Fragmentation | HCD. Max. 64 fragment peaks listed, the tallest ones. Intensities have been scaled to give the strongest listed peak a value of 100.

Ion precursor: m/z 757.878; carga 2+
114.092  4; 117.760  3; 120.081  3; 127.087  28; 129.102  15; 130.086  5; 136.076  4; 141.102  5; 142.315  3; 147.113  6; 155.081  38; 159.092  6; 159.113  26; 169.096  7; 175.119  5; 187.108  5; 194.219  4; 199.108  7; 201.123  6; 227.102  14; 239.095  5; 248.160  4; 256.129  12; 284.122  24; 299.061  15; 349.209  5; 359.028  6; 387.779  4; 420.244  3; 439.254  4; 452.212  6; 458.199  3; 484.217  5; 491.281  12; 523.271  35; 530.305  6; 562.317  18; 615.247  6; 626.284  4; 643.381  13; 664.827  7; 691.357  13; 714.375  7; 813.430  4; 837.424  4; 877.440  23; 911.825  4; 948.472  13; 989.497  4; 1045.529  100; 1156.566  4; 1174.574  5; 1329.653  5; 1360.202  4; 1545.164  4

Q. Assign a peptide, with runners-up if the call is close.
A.
#1 SVGPEPAWEAAATTK (confidence 0.99)

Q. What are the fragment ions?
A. 147.113: y1, 248.160: y2, 349.209: y3, 420.244: y4, 491.281: y5, 562.317: y6, 691.357: y7, 877.440: y8, 948.472: y9, 1045.529: y10, 523.271: y10++, 1174.574: y11, 664.827: y13++, 187.108: b2, 129.102: y1-H2O, 130.086: y1-NH3, 1156.566: y11-H2O, 169.096: b2-H2O, 452.212: b5-H2O, 159.113: a2, 127.087: internal GP-CO, 155.081: internal GP, 199.108: internal PE-CO, 227.102: internal PE, 284.122: internal GPE, 484.217: internal EPAW, 159.092: imm. W

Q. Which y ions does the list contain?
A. y1, y2, y3, y4, y5, y6, y7, y8, y9, y10, y11 and y13.

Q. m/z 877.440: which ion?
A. The peak at m/z 877.440 belongs to y8, i.e. the last 8 residues (WEAAATTK), charge 1+.